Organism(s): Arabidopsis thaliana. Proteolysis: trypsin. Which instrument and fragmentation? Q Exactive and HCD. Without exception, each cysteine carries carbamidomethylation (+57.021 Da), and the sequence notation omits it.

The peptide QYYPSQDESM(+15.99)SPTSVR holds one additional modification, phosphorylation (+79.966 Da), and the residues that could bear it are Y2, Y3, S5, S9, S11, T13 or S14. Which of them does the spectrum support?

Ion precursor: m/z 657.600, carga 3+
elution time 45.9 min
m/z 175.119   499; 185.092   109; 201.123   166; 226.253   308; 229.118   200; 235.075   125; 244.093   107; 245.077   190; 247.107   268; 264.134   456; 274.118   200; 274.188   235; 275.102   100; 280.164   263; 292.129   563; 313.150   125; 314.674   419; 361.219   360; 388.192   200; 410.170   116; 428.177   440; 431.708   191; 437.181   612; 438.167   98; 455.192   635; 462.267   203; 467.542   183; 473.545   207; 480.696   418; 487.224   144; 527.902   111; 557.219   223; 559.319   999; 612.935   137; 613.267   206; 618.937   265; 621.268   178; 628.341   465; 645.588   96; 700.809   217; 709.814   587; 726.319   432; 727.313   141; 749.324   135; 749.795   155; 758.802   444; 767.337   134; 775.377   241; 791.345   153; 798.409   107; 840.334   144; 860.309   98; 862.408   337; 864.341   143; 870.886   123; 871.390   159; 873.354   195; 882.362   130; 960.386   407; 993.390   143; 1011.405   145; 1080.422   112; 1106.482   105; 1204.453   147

Site: S11. Peptide: QYYPSQDESM(+15.99)S(+79.97)PTSVR. Localization to S11 is in line with y6 at 726.319 and y7 at 873.354; localization to S9 is not. When tested against y5^2 at 280.164, y4 at 462.267 and y5 at 559.319, the placement at S11 holds and the placement at T13 does not. There is a fit between y5^2 at 280.164, y3 at 361.219 and y5 at 559.319 and S11, and none between y5^2 at 280.164, y3 at 361.219 and y5 at 559.319 and S14.

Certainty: firm, 99%
Identified fragments: 559.319 is y5 | 455.192 is b3 | 437.181 is y7^2 | 709.814 is y13-H3PO4^2 | 292.129 is b2 | 175.119 is y1 | 628.341 is y6-H3PO4 | 264.134 is a2 | 758.802 is y13^2 | 428.177 is y7-H2O^2 | 726.319 is y6 | 314.674 is y6-H3PO4^2 | 480.696 is y8^2 | 960.386 is y8 | 361.219 is y3 | 862.408 is y8-H3PO4 | 280.164 is y5^2 | 775.377 is y7-H3PO4 | 274.188 is y2 | 557.219 is internal PSQDE | 462.267 is y4 | 274.118 is b2-H2O | 388.192 is y7-H3PO4^2 | 873.354 is y7 | 431.708 is y8-H3PO4^2 | 245.077 is internal DE | 621.268 is b5-H2O | 749.795 is y13-H2O^2 | 791.345 is y14-H3PO4^2 | 1204.453 is y10 | 1011.405 is b8 | 840.334 is y14^2 | 993.390 is b8-H2O | 749.324 is b6-H2O | 767.337 is b6 | 882.362 is b7 | 313.150 is internal PSQ | 235.075 is internal SM(+15.99) | 1080.422 is b9-H2O | 185.092 is internal PS | 244.093 is internal QD | 1106.482 is y10-H3PO4 | 275.102 is b2-NH3 | 438.167 is b3-NH3